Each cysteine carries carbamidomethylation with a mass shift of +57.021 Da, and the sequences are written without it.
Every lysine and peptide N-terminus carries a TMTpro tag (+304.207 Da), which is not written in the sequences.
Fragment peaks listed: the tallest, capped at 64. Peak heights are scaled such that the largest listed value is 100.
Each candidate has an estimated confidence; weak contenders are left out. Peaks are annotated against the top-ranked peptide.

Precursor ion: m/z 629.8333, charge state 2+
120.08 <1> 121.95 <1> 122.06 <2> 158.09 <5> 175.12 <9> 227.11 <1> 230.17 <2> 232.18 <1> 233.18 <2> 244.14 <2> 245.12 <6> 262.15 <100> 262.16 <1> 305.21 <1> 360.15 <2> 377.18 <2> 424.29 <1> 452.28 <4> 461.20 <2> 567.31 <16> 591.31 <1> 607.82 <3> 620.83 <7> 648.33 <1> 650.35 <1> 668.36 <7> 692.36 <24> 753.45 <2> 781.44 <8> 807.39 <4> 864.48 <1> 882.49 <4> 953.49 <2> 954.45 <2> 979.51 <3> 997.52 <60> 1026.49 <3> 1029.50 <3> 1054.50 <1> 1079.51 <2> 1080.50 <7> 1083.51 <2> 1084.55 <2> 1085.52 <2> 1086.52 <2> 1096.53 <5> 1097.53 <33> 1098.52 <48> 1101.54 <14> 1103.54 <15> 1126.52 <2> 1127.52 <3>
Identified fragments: 120.08 = F immonium; 158.09 = y1-NH3+; 175.12 = y1+; 244.14 = y2-H2O+; 245.12 = y2-NH3+; 262.15 = y2+; 305.21 = intact tag; 360.15 = y3-NH3+; 377.18 = y3+; 424.29 = a1+; 452.28 = b1+; 461.20 = y4-NH3+; 567.31 = b2+; 591.31 = y5+; 620.83 = precursor-H2O++; 650.35 = b3-H2O+; 668.36 = b3+; 692.36 = y6+; 753.45 = a4+; 781.44 = b4+; 807.39 = y7+; 864.48 = b5-H2O+; 882.49 = b5+; 979.51 = b6-H2O+; 997.52 = b6+; 1084.55 = b7+
Suggested sequence: FDTLTDSR (99%)
Theoretical neutral mass: 1257.6526 Da
Precursor error: -0.4 ppm
Backbone bonds with an ion: 7 of 7
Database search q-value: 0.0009
Measured neutral mass: 1257.652 Da
Residues the ladder does not order: none

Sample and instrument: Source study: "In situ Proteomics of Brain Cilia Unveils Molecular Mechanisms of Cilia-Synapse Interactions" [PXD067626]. The sample material stems from Mus musculus. Sample conditions: extract: streptavidin-enriched biotinylated proteins; fraction: fraction 4. The protease used was trypsin. Precursor fragmentation: HCD.